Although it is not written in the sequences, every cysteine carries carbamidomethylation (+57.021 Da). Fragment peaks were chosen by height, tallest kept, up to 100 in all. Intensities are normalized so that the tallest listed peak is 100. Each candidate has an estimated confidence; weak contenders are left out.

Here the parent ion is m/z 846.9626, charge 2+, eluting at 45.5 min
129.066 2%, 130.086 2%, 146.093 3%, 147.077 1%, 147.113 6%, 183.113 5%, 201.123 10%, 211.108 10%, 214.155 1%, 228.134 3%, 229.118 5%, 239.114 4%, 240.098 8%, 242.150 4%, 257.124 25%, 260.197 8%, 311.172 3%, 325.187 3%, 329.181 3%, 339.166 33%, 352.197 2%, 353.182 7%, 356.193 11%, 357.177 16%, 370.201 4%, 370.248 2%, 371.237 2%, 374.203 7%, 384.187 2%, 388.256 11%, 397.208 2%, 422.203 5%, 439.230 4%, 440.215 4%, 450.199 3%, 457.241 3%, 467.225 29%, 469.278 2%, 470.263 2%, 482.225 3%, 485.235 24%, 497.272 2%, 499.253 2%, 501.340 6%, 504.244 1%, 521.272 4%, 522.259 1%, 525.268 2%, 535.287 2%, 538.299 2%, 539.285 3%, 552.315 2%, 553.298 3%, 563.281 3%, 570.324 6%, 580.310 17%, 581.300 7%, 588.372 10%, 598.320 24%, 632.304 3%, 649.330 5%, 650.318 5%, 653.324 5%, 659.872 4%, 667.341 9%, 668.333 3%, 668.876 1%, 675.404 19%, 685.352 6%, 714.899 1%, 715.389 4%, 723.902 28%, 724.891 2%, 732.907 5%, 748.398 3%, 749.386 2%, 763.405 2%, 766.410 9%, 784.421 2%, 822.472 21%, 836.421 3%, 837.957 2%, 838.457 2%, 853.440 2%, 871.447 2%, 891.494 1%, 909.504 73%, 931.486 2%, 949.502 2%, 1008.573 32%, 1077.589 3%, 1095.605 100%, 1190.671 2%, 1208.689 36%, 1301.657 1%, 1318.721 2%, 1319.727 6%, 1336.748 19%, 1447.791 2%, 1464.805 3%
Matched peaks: y1 +K 147.113, y2 +I 260.197, y3 +Q 388.256, y4 +L 501.340, y5 +S 588.372, y6 +S 675.404, y7 +F 822.472, y8 +S 909.504, y9 +V 1008.573, y10 +S 1095.605, y11 +L 1208.689, y12 +Q 1336.748, y12 2+ 668.876, y13 +Q 1464.805, y13 2+ 732.907, b2 +EV 229.118, b3 +Q 357.177, b4 +Q 485.235, b5 +L 598.320, b6 +S 685.352, b7 +V 784.421, b8 +S 871.447, y1-NH3 130.086, y3-H2O 370.248, y8-H2O 891.494, y10-H2O 1077.589, y11-H2O 1190.671, y12-NH3 1319.727, y12-H2O 2+ 659.872, y13-NH3 1447.791, y13-H2O 2+ 723.902, b2-H2O 211.108, b3-H2O 339.166, b4-H2O 467.225, b5-H2O 580.310, b6-H2O 667.341, b7-H2O 766.410, b8-H2O 853.440, a2 201.123, a3 329.181, a4 457.241, a5 570.324, precursor-H2O 2+ 837.957, precursor-NH3 2+ 838.457, internal QL-CO 214.155, internal VQ 228.134, internal QL 242.150, internal QQ 257.124, internal VQQ 356.193, internal VQQL 469.278
Matches:
1) EVQQLSVSFSSLQIK (99%)
Chemical formula: C75H125N19O25
Theoretical neutral mass: 1691.9094 Da
Neutral mass: 1691.911 Da
Stretches of unproven order: E1-V2

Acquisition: Sample details: run type: standard. Fragmentation type: HCD. No biological sample was used; the peptides were synthesised.